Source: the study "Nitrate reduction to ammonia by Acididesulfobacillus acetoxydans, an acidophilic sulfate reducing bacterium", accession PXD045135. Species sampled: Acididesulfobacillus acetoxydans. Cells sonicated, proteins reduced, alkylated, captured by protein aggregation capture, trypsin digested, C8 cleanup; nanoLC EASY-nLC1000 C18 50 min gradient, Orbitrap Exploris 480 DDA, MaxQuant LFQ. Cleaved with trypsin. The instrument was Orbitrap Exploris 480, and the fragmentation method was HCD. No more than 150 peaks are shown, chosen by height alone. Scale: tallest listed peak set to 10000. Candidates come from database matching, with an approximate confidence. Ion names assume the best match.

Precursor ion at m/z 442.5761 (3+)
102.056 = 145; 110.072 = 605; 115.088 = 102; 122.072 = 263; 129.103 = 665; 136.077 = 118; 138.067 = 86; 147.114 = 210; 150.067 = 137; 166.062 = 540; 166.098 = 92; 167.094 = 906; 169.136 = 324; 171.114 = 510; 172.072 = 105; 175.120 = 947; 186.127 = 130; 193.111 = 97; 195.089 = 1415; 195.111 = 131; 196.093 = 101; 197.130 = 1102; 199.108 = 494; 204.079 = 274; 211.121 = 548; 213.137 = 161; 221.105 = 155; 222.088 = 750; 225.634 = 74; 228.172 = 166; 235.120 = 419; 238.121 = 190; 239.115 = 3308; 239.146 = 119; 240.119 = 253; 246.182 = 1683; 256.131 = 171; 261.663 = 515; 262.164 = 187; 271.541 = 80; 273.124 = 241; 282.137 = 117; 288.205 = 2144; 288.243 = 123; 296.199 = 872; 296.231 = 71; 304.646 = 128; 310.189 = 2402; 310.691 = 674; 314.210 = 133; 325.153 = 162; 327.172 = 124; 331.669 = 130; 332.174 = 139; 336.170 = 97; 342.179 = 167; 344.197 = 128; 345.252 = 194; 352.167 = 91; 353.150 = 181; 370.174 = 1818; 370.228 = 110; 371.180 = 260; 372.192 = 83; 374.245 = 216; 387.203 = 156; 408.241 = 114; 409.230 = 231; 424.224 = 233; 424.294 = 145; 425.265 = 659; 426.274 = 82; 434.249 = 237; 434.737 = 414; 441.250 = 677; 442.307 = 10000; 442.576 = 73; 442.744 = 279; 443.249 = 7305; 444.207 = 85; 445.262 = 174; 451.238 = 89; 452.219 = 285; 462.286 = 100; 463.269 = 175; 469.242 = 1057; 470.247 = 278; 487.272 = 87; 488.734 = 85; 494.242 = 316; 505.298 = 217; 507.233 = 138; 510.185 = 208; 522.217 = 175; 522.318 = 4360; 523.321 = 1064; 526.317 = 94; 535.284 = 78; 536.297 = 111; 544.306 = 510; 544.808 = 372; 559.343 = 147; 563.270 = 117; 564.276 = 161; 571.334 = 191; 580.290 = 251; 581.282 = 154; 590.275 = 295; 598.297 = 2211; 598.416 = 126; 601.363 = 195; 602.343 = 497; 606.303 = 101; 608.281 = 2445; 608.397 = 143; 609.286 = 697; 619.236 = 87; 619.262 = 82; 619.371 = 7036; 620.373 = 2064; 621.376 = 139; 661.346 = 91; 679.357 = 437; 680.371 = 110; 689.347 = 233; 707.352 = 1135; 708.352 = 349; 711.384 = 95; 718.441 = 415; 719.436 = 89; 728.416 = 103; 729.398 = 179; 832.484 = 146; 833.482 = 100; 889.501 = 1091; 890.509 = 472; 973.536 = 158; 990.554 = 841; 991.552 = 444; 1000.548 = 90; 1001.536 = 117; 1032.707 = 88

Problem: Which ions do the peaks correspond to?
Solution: [(175.12, "y1 +R"), (288.21, "y2 +L"), (425.27, "y3 +H"), (213.14, "y3(2+)"), (522.32, "y4 +P"), (261.66, "y4(2+)"), (619.37, "y5 +P"), (310.19, "y5(2+)"), (718.44, "y6 +V"), (832.48, "y7 +N"), (889.50, "y8 +G"), (990.55, "y9 +T"), (544.31, "y10(2+) +P"), (239.12, "b2 +TH"), (336.17, "b3 +P"), (494.24, "b5 +TG"), (608.28, "b6 +N"), (304.65, "b6(2+)"), (707.35, "b7 +V"), (451.24, "b9(2+) +PP"), (408.24, "y3-NH3"), (602.34, "y5-NH3"), (973.54, "y9-NH3"), (487.27, "y9-NH3(2+)"), (221.11, "b2-H2O"), (590.28, "b6-H2O"), (689.35, "b7-H2O"), (211.12, "a2"), (580.29, "a6"), (679.36, "a7"), (442.58, "parent(3+)"), (169.14, "int(VP-CO)"), (171.11, "int(PT-CO)"), (172.07, "int(GN)"), (197.13, "int(VP)"), (199.11, "int(PT)"), (235.12, "int(HP)"), (238.12, "int(PTG-H2O)"), (256.13, "int(PTG)"), (332.17, "int(PPH)"), (370.17, "int(PTGN)"), (372.19, "int(TGNV)"), (445.26, "int(PPHL)"), (469.24, "int(PTGNV)"), (110.07, "imm(H)"), (240.12, "b2+i"), (262.16, "y4(2+)+i"), (310.69, "y5(2+)+i"), (371.18, "int(PTGN)+i"), (470.25, "int(PTGNV)+i"), (523.32, "y4+i"), (544.81, "y10(2+)+i"), (609.29, "b6+i"), (620.37, "y5+i"), (621.38, "y5+2i"), (708.35, "b7+i"), (833.48, "y7+i"), (890.51, "y8+i"), (991.55, "y9+i")]

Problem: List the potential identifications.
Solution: THPTGNVPPHLR (near certain, 99%)

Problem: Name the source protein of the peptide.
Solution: DNA polymerase III, clamp loader complex, gamma/delta/delta subunit, C-terminal (DEACI_1484, A0A8S0WG33), residues 362 to 373.

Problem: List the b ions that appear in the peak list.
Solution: b2, b3, b5, b6, b7 and b9.

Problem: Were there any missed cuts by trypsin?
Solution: No.